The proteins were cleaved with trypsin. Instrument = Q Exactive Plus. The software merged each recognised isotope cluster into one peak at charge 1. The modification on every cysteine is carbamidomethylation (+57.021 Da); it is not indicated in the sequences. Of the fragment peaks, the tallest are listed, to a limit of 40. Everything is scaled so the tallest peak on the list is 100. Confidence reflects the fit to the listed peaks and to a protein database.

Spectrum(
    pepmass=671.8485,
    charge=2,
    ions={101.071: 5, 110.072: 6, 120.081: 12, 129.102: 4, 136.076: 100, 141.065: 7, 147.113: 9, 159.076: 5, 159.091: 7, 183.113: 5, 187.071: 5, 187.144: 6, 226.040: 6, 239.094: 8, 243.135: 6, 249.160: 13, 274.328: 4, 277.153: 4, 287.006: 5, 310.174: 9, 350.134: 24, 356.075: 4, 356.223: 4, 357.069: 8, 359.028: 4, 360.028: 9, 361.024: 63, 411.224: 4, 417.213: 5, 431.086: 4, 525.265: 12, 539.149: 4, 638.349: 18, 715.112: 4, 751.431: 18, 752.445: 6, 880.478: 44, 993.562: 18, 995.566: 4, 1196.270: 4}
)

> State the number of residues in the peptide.
Number of residues: 11.

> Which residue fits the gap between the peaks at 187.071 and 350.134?
Peak-to-peak difference 163.063; matches tyrosine (Y), residue mass 163.063.

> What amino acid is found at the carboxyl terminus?
The residue is lysine (K).

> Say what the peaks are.
129.102 (y1-H2O) | 136.076 (immonium Y) | 147.113 (y1) | 159.076 (a2) | 187.071 (b2) | 243.135 (int LE) | 249.160 (int YL-CO) | 277.153 (int YL) | 310.174 (y2) | 350.134 (b3) | 411.224 (y3) | 525.265 (y4) | 638.349 (y5) | 751.431 (y6) | 880.478 (y7) | 993.562 (y8)

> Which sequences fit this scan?
* ADYLEILNTYK (very strong, 99%)